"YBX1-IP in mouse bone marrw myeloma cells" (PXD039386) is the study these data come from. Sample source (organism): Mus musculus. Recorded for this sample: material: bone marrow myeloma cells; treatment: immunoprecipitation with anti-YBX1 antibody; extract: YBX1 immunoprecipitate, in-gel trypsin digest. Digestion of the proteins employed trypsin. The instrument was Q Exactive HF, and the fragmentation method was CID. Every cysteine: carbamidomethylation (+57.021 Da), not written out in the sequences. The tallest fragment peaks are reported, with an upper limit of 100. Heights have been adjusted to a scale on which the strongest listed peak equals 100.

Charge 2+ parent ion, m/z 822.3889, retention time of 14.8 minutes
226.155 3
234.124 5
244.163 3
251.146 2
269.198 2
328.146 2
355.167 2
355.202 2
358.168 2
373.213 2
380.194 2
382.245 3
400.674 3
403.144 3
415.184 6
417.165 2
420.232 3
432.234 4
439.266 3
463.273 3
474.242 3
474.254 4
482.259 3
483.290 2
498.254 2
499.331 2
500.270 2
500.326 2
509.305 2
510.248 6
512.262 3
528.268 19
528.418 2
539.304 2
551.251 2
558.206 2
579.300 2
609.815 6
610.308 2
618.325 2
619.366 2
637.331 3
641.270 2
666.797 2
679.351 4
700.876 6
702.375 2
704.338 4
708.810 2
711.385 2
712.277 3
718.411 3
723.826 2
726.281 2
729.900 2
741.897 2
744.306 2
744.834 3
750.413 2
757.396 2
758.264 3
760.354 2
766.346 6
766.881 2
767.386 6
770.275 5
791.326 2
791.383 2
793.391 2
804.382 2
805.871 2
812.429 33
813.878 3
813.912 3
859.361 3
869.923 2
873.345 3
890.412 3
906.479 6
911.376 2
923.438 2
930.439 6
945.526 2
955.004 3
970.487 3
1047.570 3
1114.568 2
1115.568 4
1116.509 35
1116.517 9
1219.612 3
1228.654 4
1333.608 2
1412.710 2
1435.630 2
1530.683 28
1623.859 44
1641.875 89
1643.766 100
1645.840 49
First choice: LPTSEPEADTETEPK
Reliability: 99%
PTMs: none
Monoisotopic mass: 1642.7574 Da
Precursor mass error: +3.6 ppm
Matched intensity: 32%
Backbone bonds with an ion: 8 of 14
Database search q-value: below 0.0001
Protein: Histone-lysine N-methyltransferase SETD2 (Setd2, E9Q5F9)
Residues: 1923-1937
Organism: Mus musculus
Observed mass: 1642.763 Da
Peak labels: parent (1643.766) | y10 (1116.509) | y14 (1530.683) | b5 (528.268) | y4 (474.254) | y6 (704.338) | y2-H2O (226.155) | y2 (244.163) | parent-NH3++ (813.878) | y8 (890.412) | y12++ (666.797) | y13-NH3++ (708.810) | y3-H2O (355.202) | a5 (500.270) | y3 (373.213)